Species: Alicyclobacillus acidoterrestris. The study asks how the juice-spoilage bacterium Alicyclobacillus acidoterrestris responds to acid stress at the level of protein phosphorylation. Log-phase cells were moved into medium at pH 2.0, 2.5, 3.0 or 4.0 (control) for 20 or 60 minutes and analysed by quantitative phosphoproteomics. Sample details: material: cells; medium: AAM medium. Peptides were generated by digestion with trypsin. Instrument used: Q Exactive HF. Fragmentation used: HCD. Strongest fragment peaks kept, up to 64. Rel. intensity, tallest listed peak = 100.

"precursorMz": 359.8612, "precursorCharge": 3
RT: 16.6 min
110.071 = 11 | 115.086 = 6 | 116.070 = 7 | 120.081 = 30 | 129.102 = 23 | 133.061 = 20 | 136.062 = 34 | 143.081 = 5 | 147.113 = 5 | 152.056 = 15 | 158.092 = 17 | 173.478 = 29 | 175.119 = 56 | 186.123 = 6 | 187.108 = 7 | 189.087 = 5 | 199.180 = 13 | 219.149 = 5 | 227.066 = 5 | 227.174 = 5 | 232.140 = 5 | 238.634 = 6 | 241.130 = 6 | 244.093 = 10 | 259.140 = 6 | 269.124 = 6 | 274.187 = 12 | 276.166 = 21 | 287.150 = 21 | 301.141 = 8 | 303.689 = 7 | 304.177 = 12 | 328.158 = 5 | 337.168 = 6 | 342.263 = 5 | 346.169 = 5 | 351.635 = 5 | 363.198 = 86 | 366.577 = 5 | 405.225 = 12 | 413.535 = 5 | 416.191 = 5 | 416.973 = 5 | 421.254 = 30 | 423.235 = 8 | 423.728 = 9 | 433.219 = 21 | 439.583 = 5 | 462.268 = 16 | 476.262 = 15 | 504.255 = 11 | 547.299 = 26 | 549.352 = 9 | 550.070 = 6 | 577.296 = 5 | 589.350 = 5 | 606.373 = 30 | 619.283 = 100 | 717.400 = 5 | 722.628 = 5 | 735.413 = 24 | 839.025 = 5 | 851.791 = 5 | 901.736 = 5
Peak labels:
175.119,y1
274.187,y2
421.254,y3
549.352,y4
606.373,y5
303.689,y5²⁺
735.413,y6
158.092,y1-NH3
589.350,y5-NH3
717.400,y6-H2O
423.235,y7-H2O²⁺
423.728,y7-NH3²⁺
187.108,a2
120.081,F immonium
Rank 1: VDQEGKFVR
Conf.: 99%
Elemental formula: C47H76N14O15
Intensity explained: 27%
From protein: Elongation factor G (fusA, T0BZT0)
Species: Alicyclobacillus acidoterrestris
Neutral mass: 1076.562 Da